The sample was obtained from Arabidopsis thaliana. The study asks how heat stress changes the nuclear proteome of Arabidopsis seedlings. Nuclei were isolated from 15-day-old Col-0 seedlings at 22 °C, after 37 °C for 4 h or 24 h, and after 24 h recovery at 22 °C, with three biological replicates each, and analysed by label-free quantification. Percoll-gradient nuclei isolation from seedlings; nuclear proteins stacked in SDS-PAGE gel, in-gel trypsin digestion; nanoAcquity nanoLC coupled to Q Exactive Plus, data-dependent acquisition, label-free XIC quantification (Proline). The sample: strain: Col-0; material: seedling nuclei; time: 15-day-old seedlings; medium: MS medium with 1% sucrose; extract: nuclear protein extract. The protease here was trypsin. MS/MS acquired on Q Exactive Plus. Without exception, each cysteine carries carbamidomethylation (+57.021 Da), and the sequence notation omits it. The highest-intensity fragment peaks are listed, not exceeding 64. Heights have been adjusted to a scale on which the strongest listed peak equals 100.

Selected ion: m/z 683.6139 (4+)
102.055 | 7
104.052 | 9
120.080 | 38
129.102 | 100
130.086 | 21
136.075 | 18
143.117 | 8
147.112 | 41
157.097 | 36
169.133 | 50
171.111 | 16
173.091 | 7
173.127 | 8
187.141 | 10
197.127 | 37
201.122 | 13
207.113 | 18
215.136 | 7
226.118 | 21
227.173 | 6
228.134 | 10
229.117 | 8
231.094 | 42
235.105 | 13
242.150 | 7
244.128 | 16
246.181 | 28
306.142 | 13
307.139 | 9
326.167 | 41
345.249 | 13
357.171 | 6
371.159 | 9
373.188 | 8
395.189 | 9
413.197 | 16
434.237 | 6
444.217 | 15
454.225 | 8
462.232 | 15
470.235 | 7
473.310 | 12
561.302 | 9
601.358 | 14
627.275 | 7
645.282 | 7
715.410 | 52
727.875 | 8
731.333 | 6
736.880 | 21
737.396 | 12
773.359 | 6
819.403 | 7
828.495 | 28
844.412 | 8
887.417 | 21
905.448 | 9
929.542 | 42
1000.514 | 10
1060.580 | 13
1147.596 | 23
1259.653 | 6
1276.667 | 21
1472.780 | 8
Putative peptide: GVSFAVADASILGAPVESMTLNQQVVK (99%)
Modifications: none
Monoisotopic mass: 2730.4262 Da
Precursor error: +0.1 ppm
Backbone bonds with an ion: 17 of 26
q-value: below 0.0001
Observed mass: 2730.426 Da
Stretches of unproven order: G1-V2, F4-A5, A7-S10, I11-A14, P15-V16
Explained peaks:
* 147.112 = y1 +K
* 246.181 = y2 +V
* 345.249 = y3 +V
* 173.127 = y3^2+
* 473.310 = y4 +Q
* 601.358 = y5 +Q
* 715.410 = y6 +N
* 828.495 = y7 +L
* 929.542 = y8 +T
* 1060.580 = y9 +M
* 1147.596 = y10 +S
* 1276.667 = y11 +E
* 1472.780 = y13 +PV
* 736.880 = y13^2+
* 157.097 = b2 +GV
* 244.128 = b3 +S
* 462.232 = b5 +FA
* 561.302 = b6 +V
* 905.448 = b10
* 1259.653 = b14
* 130.086 = y1-17
* 727.875 = y13-18^2+
* 226.118 = b3-18
* 373.188 = b4-18
* 444.217 = b5-18
* 887.417 = b10-18
* 1000.514 = b11-18
* 129.102 = a2
* 434.237 = a5
* 143.117 = int. AV-28
* 169.133 = int. PV-28
* 171.111 = int. AV
* 197.127 = int. PV
* 201.122 = int. SI
* 228.134 = int. LN
* 229.117 = int. VE
* 242.150 = int. AVA
* 306.142 = int. SFA
* 470.235 = int. NQQV
* 102.055 = imm(E)
* 104.052 = imm(M)
* 120.080 = imm(F)